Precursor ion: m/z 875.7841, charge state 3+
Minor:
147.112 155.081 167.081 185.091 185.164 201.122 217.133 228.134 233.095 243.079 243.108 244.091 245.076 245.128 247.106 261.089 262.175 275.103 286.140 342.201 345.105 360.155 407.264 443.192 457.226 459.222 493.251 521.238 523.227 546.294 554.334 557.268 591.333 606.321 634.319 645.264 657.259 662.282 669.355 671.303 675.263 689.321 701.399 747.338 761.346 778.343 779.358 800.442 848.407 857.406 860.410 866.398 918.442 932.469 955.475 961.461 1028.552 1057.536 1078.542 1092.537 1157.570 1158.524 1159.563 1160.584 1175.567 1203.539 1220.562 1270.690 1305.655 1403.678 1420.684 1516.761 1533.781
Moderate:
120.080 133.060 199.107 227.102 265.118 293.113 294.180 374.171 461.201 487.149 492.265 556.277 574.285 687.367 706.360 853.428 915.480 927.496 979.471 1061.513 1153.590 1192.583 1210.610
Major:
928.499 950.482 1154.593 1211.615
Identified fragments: 120.080 imm. F | 147.112 y1 | 265.118 a2 | 275.103 b2-18 | 293.113 b2 | 342.201 internal ILD | 360.155 internal PFD | 374.171 internal PFE | 459.222 internal PFDV | 461.201 internal PFES | 492.265 y4 | 574.285 internal PFESL | 591.333 y5 | 687.367 internal PFESLI | 706.360 y6 | 761.346 b6-18 | 779.358 b6 | 853.428 y7 | 866.398 b7 | 915.480 y16-17(2+) | 932.469 y8-18 | 950.482 y8 | 961.461 b8-18 | 979.471 b8 | 1061.513 y9-17 | 1078.542 y9 | 1175.567 y10-17 | 1192.583 y10 | 1305.655 y11 | 1403.678 y12-17 | 1420.684 y12 | 1516.761 y13-17 | 1533.781 y13
First choice: EYLPFESLILDLNQPFDVTE[+14.0157]TK
Assignment confidence: 0.50

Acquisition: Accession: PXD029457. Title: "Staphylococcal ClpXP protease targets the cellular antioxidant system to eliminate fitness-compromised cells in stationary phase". Sample species: Staphylococcus aureus. Protease used: trypsin. The experiment used Orbitrap Fusion Lumos as its mass spectrometer.